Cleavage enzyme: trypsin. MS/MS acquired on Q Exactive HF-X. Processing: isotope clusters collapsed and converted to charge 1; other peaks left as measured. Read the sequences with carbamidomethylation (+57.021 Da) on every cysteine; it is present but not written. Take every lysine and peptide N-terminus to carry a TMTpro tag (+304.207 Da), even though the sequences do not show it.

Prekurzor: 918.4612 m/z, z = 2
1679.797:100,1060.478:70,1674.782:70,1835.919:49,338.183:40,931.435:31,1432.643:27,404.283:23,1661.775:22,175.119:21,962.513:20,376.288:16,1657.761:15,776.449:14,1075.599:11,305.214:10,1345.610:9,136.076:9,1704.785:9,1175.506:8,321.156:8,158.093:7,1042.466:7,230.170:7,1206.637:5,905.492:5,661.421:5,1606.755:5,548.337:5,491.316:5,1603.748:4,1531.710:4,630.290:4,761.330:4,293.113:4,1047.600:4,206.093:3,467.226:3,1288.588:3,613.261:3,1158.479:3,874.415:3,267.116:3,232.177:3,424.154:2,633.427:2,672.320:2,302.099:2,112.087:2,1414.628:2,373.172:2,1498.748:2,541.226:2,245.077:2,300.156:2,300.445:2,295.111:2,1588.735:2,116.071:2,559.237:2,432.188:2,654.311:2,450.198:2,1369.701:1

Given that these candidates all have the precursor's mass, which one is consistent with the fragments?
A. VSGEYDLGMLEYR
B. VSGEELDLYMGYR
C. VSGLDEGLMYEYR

C fits best. Matched b and y fragment ions: 12 for A, 10 for B and 23 for C.

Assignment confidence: firm, 99%
Annotation:
112.087 immonium R-NH3
136.076 immonium Y
158.093 y1-NH3
175.119 y1
245.077 int DE
267.116 int MY-CO
293.113 int YE
295.111 int MY
300.156 int EGL
302.099 int DEG
305.214 whole tag
321.156 y2-NH3
338.183 y2
373.172 int SGLD
376.288 a1
404.283 b1
424.154 int MYE
450.198 y3-NH3
467.226 y3
491.316 b2
548.337 b3
613.261 y4-NH3
630.290 y4
633.427 a4
661.421 b4
761.330 y5
776.449 b5
874.415 y6
905.492 b6
931.435 y7
962.513 b7
1042.466 y8-H2O
1047.600 a8
1060.478 y8
1075.599 b8
1158.479 y9-NH3
1175.506 y9
1206.637 b9
1288.588 y10
1345.610 y11
1369.701 b10
1414.628 y12-H2O
1432.643 y12
1498.748 b11
1835.919 precursor